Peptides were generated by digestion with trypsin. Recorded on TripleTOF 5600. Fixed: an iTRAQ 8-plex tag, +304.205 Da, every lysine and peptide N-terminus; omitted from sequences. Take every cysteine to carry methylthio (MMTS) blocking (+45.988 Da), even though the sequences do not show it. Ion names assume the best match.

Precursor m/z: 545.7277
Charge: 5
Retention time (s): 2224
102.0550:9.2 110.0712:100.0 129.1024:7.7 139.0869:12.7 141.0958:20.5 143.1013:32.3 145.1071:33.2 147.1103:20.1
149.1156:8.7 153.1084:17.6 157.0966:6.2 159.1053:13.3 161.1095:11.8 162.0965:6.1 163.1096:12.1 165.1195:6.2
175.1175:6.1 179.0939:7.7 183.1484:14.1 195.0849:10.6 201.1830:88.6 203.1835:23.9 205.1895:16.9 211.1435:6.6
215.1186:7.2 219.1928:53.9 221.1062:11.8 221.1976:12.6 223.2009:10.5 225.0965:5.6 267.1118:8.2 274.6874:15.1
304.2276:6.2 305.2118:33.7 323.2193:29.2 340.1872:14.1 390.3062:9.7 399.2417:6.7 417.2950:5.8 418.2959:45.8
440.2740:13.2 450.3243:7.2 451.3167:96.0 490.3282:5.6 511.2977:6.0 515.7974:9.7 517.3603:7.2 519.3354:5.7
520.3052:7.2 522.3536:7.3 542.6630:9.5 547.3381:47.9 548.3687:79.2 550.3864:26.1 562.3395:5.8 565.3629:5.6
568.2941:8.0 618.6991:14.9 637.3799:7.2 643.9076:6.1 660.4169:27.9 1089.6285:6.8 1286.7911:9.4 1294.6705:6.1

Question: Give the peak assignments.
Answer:
y1 451.3167
y2 548.3687
y2++ 274.6874
y14++ 1089.6285
b1 418.2959
b2 547.3381
b3 660.4169
b4++ 399.2417
b6 1286.7911
b6++ 643.9076
b9+++ 542.6630
b11+++ 618.6991
a1 390.3062
a2 519.3354
internal PI-CO 183.1484
internal HG 195.0849
internal PI 211.1435
internal HS 225.0965
internal PIE 340.1872
internal GK 490.3282
internal PIEVE 568.2941
imm. E 102.0550
imm. H 110.0712
intact tag 305.2118

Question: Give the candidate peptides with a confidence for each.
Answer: {"IELHGKPIEVEHSVPK": "99%"}

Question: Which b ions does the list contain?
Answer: b1, b2, b3, b4, b6, b9 and b11.